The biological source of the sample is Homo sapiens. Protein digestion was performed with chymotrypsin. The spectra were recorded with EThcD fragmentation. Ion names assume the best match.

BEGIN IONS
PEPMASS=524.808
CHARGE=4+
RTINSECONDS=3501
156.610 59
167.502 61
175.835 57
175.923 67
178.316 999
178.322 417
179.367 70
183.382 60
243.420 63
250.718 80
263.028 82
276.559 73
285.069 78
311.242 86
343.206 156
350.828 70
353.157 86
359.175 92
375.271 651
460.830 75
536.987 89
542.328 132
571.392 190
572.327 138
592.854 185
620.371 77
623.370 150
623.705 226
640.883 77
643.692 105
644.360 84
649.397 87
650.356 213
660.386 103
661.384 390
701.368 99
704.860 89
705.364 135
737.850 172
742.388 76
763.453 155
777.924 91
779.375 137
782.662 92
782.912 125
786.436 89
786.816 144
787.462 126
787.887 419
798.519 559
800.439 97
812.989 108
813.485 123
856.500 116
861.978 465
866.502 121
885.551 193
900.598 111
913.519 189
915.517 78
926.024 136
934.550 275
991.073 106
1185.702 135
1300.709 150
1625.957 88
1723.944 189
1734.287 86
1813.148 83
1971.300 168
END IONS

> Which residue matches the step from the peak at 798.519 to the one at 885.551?
Gap 87.032: serine (S), residue mass 87.032.

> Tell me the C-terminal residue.
The residue is leucine or isoleucine (L/I).

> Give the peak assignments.
z5 at 572.327 | z6 +E at 701.368 | z7 +V at 800.439 | z8 +L at 913.519 | z12²⁺ at 650.356 | z16²⁺ at 861.978 | z18³⁺ +KK at 660.386 | b12²⁺ at 640.883 | c3 +TKK at 375.271 | c5 +VP at 571.392 | c7 +QV at 798.519 | c8 +S at 885.551 | c10²⁺ +TP at 542.328 | c11²⁺ +T at 592.854 | c12²⁺ +L at 649.397 | c14²⁺ +VE at 763.453 | c15²⁺ +V at 812.989 | c16²⁺ +S at 856.500 | c17²⁺ +R at 934.550 | c17³⁺ at 623.370 | c18³⁺ +N at 661.384 | z12+H at 1300.709 | VSR internal at 343.206 | c17³⁺ isotope at 623.705 | c15²⁺ isotope at 813.485

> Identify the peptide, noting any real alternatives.
TKKVPQVSTPTLVEVSRNL 0.99

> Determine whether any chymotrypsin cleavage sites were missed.
1 left uncut: after L12.

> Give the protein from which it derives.
Albumin (ALB, P02768), residues 436 to 454.